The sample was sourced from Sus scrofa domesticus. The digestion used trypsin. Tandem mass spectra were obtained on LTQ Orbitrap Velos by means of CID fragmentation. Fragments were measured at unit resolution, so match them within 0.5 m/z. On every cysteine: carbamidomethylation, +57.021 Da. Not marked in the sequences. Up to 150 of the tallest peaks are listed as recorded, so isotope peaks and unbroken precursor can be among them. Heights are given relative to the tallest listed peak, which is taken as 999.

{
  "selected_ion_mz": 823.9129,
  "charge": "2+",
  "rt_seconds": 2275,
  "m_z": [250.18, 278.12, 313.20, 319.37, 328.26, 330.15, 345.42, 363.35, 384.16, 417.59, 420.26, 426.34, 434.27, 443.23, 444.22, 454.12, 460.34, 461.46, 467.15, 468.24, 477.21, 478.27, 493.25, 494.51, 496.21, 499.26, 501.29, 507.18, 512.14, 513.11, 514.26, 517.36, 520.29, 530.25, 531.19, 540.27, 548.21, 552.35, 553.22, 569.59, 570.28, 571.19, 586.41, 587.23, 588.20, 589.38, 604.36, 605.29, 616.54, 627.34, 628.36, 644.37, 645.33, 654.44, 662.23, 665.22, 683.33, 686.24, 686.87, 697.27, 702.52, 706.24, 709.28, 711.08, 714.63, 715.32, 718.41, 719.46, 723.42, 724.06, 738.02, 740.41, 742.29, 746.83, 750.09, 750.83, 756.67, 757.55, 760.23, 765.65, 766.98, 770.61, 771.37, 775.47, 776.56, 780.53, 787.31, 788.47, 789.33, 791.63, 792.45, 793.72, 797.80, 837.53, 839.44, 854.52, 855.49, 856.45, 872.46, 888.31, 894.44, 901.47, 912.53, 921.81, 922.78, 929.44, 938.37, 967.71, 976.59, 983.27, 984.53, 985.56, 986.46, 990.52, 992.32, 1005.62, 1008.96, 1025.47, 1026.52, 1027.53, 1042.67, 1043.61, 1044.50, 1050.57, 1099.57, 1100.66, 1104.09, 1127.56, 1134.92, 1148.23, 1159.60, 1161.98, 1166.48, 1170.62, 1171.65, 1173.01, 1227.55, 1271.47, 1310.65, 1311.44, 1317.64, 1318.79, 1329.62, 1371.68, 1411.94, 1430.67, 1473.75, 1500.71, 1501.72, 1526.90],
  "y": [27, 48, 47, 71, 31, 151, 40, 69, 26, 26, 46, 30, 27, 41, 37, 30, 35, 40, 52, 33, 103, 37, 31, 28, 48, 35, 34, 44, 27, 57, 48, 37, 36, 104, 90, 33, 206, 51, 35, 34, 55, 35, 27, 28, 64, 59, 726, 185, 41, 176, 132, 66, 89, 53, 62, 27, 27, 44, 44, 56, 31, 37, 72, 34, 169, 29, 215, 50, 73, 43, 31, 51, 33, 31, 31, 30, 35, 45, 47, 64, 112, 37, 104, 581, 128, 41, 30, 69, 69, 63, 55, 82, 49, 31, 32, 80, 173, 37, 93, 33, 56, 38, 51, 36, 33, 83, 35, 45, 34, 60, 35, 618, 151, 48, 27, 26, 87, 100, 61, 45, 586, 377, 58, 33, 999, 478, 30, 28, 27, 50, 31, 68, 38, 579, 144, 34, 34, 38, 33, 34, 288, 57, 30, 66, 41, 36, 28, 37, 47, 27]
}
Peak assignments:
* 319.37 = y3 +TAK
* 420.26 = y4 +T
* 604.36 = y6 +PS
* 718.41 = y7 +N
* 775.47 = y8 +G
* 985.56 = y10 +PL
* 1042.67 = y11 +G
* 1099.57 = y12 +G
* 1170.62 = y13 +A
* 1317.64 = y14 +F
* 766.98 = y16++ +SQ
* 330.15 = b3 +NSQ
* 477.21 = b4 +F
* 548.21 = b5 +A
* 605.29 = b6 +G
* 662.23 = b7 +G
* 872.46 = b9 +PL
* 929.44 = b10 +G
* 1227.55 = b13 +NPS
* 1500.71 = b16 +TTA
* 714.63 = y15-H2O++
* 313.20 = b3-NH3
* 530.25 = b5-H2O
* 588.20 = b6-NH3
* 644.37 = b7-H2O
* 645.33 = b7-NH3
* 854.52 = b9-H2O
* 855.49 = b9-NH3
* 912.53 = b10-NH3
* 1025.47 = b11-H2O
* 1310.65 = b14-H2O
* 520.29 = a5
* 478.27 = b4 isotope
* 719.46 = y7 isotope
* 776.56 = y8 isotope
* 856.45 = b9-NH3 isotope
* 986.46 = y10 isotope
* 1100.66 = y12 isotope
* 1171.65 = y13 isotope
* 1318.79 = y14 isotope
Top candidate: NSQFAGGPLGNPSTTAK
Certainty: 99%
Precursor error: +3.2 ppm; Bonds covered: 12 of 16; Neutral mass: 1645.811 Da; Stretches of unproven order: S2-Q3, P8-L9, P12-S13, T15-A16